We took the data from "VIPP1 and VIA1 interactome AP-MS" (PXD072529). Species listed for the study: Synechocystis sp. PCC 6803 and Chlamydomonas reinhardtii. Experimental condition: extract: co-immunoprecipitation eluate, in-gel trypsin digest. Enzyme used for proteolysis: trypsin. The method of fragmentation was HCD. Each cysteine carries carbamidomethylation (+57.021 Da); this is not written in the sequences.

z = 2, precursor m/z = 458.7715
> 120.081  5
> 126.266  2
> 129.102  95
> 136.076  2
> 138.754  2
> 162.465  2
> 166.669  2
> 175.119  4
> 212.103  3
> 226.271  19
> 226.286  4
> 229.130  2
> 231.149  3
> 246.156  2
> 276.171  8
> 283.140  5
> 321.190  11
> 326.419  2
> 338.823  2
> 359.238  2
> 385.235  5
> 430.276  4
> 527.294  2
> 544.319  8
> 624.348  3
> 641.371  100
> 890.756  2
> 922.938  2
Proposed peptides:
- FKPNAIAR [confident]
Modifications: none
Chemical formula: C42H69N13O10
Theoretical neutral mass: 915.5290 Da
From protein: Protochlorophyllide reductase, chloroplastic (PORA, Q39617)
Residues: 71-78
Neutral mass: 915.528 Da
Stretches of unproven order: none
Fragment matches: 120.081 Imm-F, 175.119 y1+, 212.103 internal PN, 229.130 y2-NH3+, 246.156 y2+, 276.171 b2+, 283.140 internal PNA, 321.190 y6++, 359.238 y3+, 385.235 y7++, 430.276 y4+, 527.294 y5-NH3+, 544.319 y5+, 624.348 y6-NH3+, 641.371 y6+